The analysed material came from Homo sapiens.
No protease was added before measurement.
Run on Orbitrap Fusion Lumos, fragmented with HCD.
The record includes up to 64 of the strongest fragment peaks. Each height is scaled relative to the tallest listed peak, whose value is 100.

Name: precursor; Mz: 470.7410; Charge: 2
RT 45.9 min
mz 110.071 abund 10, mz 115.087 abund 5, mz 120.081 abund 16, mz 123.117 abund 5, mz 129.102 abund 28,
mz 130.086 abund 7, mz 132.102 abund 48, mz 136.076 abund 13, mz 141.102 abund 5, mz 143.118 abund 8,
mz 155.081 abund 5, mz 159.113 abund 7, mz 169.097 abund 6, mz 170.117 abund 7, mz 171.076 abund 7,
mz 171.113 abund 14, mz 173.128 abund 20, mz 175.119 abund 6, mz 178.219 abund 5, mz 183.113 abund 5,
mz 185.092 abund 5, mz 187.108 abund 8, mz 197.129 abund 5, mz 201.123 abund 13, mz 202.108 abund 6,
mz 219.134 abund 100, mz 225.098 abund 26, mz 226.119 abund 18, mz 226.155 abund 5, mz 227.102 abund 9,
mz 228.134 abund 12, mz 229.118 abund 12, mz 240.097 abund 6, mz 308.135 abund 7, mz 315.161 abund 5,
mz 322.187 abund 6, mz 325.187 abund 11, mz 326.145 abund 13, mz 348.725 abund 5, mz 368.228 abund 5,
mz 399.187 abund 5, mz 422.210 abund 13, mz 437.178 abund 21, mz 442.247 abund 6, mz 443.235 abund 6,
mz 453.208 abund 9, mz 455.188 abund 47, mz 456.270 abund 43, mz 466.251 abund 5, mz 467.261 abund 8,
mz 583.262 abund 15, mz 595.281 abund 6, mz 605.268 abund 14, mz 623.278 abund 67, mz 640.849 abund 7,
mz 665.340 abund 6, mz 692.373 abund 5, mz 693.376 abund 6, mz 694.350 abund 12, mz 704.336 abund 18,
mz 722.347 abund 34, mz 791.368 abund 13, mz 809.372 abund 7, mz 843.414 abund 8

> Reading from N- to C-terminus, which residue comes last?
Leucine or isoleucine, written L/I.

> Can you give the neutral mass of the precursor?
With 1.00728 as the proton mass, (m/z − 1.00728) × 2 = 939.467 Da.

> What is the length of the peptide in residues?
9 residues in total.

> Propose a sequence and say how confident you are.
SHTEPAVSL
Conf.: 0.99
Close rivals: -

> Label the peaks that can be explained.
| m/z | ion |
|---|---|
| 219.13 | y2 |
| 623.28 | b6 |
| 132.10 | y1 |
| 455.19 | b4 |
| 722.35 | b7 |
| 225.10 | b2 |
| 437.18 | b4-H2O |
| 704.34 | b7-H2O |
| 171.11 | internal AV |
| 605.27 | b6-H2O |
| 791.37 | b8-H2O |
| 201.12 | y2-H2O |
| 326.15 | b3 |
| 694.35 | a7 |
| 110.07 | H immonium |
| 227.10 | internal EP |
| 143.12 | internal AV-CO |
| 187.11 | internal VS |
| 159.11 | internal VS-CO |
| 809.37 | b8 |
| 308.14 | b3-H2O |
| 595.28 | a6 |
| 169.10 | internal PA |
| 141.10 | internal PA-CO |
| 399.19 | internal TEPA |